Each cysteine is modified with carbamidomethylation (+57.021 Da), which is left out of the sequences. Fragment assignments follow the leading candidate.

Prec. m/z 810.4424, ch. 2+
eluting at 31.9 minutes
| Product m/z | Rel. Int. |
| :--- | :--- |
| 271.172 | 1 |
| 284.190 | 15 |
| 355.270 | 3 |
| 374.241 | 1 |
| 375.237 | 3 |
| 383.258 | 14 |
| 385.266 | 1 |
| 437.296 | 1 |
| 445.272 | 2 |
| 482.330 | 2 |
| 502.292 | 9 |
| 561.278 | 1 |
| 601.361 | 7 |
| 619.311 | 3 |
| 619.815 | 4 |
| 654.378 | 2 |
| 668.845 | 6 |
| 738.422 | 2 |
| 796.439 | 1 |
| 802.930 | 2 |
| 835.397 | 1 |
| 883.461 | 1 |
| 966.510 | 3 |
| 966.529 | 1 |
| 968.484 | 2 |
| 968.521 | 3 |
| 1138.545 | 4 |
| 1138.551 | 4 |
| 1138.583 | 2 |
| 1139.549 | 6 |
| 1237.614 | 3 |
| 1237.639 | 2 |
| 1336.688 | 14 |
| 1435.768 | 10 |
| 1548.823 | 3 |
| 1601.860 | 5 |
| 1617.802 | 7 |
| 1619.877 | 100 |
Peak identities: [(284.190, "b3"), (355.270, "a4"), (374.241, "y4"), (383.258, "b4"), (445.272, "y5"), (482.330, "b5"), (502.292, "y6"), (561.278, "y13-NH3++"), (601.361, "y7"), (619.311, "y14++"), (619.815, "y14++ isotope"), (654.378, "b7"), (668.845, "y15++"), (738.422, "y8"), (966.510, "y11"), (1138.551, "y13"), (1237.639, "y14"), (1336.688, "y15"), (1435.768, "y16"), (1548.823, "y17"), (1619.877, "parent")]
What it could be:
  ALVVVGDGNGHVGAGLGK: secure, 99%
Mods: none
Calculated monoisotopic mass: 1618.8791 Da
Precursor error: -5.5 ppm
Neutral mass: 1618.870 Da
Peptide ends: one end was not made by the enzyme

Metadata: Digested with trypsin.